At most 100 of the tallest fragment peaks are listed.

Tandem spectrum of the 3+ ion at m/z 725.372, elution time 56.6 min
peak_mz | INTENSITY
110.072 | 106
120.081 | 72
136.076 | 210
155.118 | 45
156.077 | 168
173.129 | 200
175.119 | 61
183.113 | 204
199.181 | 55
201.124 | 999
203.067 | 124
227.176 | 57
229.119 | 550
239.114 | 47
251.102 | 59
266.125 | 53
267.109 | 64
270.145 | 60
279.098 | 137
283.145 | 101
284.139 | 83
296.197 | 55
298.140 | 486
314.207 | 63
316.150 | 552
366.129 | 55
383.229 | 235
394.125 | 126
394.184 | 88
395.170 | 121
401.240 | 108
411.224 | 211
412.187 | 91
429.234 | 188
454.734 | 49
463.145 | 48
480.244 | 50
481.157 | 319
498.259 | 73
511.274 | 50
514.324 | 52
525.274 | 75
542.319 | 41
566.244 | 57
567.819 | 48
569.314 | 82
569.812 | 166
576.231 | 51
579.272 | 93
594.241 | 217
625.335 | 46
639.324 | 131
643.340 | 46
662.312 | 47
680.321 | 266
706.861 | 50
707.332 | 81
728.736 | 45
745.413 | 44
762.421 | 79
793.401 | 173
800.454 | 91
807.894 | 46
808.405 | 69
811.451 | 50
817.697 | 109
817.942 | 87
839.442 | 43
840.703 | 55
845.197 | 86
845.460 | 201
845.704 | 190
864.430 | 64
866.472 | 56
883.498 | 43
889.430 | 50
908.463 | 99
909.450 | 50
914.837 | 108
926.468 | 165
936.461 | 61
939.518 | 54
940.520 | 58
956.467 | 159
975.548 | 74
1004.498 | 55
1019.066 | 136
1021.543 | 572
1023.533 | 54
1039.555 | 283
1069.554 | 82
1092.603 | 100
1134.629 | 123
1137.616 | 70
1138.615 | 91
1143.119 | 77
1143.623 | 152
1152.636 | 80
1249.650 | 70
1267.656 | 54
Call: LDSLLSDYDILSLSNIQQH
Assignment confidence: firm, 99%
PTMs: none | Molecular formula: C95H152N24O34 | Calculated monoisotopic mass: 2173.0903 Da | Intensity explained: 59% | Bond coverage: 13 of 18 | From protein: Disintegrin and metalloproteinase domain-containing protein 17 (ADAM17, P78536) | Organism: Homo sapiens | Order not shown by the fragments: L1-D2, S6-Y8, L13-S14, I16-Q17
Assigned peaks: [(156.077, "y(1)"), (284.139, "y(2)"), (525.274, "y(4)"), (639.324, "y(5)"), (839.442, "y(7)"), (926.468, "y(8)"), (1039.555, "y(9)"), (1152.636, "y(10)"), (1267.656, "y(11)"), (229.119, "b(2)"), (316.150, "b(3)"), (429.234, "b(4)"), (542.319, "b(5)"), (266.125, "y(2)-H2O"), (267.109, "y(2)-NH3"), (394.184, "y(3)-H2O"), (395.170, "y(3)-NH3"), (908.463, "y(8)-H2O"), (909.450, "y(8)-NH3"), (454.734, "y(8)-H2O 2+"), (1021.543, "y(9)-H2O"), (511.274, "y(9)-H2O 2+"), (1134.629, "y(10)-H2O"), (567.819, "y(10)-H2O 2+"), (1249.650, "y(11)-H2O"), (625.335, "y(11)-H2O 2+"), (706.861, "y(12)-H2O 2+"), (807.894, "y(14)-H2O 2+"), (864.430, "y(15)-H2O 2+"), (298.140, "b(3)-H2O"), (411.224, "b(4)-H2O"), (889.430, "b(8)-H2O"), (201.124, "a(2)"), (401.240, "a(4)"), (514.324, "a(5)"), (199.181, "int(LL-CO)"), (203.067, "int(DS)"), (227.176, "int(LL)"), (251.102, "int(DY-CO)"), (279.098, "int(DY)"), (296.197, "int(SLL-H2O)"), (314.207, "int(SLL)"), (366.129, "int(SDY)"), (394.125, "int(DYD)"), (481.157, "int(SDYD)"), (110.072, "imm. H"), (136.076, "imm. Y")]
Another precursor seems to contribute: DLQTSTHVETLLTFSALKRHFKLYLTSSTER (5+), giving y(1) 175.119, y(5) 579.272, y(6) 680.321, y(7) 793.401, y(8) 956.467, y(9) 1069.554

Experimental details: Sample species: Homo sapiens. Precursor fragmentation: HCD.